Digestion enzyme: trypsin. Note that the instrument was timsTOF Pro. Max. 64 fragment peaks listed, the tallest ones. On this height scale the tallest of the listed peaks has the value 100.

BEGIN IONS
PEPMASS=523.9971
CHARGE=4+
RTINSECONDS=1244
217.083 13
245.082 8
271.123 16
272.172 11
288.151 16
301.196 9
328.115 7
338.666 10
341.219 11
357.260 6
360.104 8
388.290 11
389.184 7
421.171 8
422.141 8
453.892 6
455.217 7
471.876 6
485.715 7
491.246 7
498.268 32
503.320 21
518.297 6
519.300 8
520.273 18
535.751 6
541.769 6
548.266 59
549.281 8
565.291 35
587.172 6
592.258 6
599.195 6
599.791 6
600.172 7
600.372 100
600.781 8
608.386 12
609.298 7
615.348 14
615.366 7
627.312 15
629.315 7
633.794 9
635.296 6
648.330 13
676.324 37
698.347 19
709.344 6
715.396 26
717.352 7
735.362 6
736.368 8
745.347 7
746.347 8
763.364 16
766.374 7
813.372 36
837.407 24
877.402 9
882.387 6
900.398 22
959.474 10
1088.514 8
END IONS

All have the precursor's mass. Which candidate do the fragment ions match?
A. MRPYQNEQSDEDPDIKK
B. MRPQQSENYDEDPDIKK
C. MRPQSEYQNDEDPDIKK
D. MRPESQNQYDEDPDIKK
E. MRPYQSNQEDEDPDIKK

MRPYQSNQEDEDPDIKK, candidate E. b and y ions that find a matching peak: 9 for A, 6 for B, 6 for C, 6 for D and 12 for E.

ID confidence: 99%
What each peak is: 388.290: y3, 503.320: y4, 600.372: y5, 715.396: y6, 959.474: y8, 1088.514: y9, 288.151: b2, 548.266: b4, 676.324: b5, 338.666: b5(2+), 763.364: b6, 877.402: b7, 535.751: y9-H2O(2+), 599.791: y10-H2O(2+), 271.123: b2-NH3, 745.347: b6-H2O, 520.273: a4, 648.330: a5, 735.362: a6, 328.115: internal-DPD, 360.104: internal-DED, 389.184: internal-PYQ